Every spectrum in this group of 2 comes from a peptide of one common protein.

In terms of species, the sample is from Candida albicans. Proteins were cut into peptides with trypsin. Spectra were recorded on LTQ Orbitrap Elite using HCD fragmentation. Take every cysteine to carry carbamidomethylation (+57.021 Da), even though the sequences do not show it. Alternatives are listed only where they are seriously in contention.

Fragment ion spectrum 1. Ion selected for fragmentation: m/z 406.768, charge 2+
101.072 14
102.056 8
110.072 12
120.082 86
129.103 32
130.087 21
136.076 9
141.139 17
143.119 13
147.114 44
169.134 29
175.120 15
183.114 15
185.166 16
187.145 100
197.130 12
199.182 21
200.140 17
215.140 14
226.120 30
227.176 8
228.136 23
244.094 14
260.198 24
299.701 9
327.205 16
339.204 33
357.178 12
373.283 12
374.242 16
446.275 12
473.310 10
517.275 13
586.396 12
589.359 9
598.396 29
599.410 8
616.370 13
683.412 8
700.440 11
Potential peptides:
- TLPQLIK [95%]
Fragment ions: {"147.114": "y1", "260.198": "y2", "373.283": "y3", "598.396": "y5", "299.701": "y5++", "215.140": "b2", "129.103": "y1-H2O", "130.087": "y1-NH3", "197.130": "b2-H2O", "187.145": "a2", "339.204": "int. LPQ", "101.072": "immonium Q"}

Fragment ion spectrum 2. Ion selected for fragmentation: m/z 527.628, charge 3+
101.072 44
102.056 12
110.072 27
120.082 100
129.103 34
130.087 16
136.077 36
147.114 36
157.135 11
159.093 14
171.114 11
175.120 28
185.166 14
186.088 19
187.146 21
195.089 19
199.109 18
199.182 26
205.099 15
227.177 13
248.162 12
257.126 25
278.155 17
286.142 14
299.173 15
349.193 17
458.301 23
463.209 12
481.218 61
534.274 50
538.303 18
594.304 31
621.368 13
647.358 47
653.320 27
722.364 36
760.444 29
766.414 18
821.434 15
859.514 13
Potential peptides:
- GHTNALQVLIGQAMK [99%]
Fragment ions: {"147.114": "y1", "278.155": "y2", "349.193": "y3", "534.274": "y5", "647.358": "y6", "760.444": "y7", "859.514": "y8", "195.089": "b2", "481.218": "b5", "594.304": "b6", "722.364": "b7", "821.434": "b8", "129.103": "y1-H2O", "130.087": "y1-NH3", "463.209": "b5-H2O", "171.114": "int. IG", "186.088": "int. NA", "199.182": "int. LI-CO", "227.177": "int. LI", "257.126": "int. GQA", "299.173": "int. NAL", "101.072": "immonium Q", "110.072": "immonium H"}

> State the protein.
Glutamyl-tRNA(Gln) amidotransferase subunit B, mitochondrial (PET112, Q5A9Z1).

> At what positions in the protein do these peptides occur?
TLPQLIK (410-416), GHTNALQVLIGQAMK (454-468).

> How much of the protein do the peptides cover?
22 of 488 residues, which is 5%.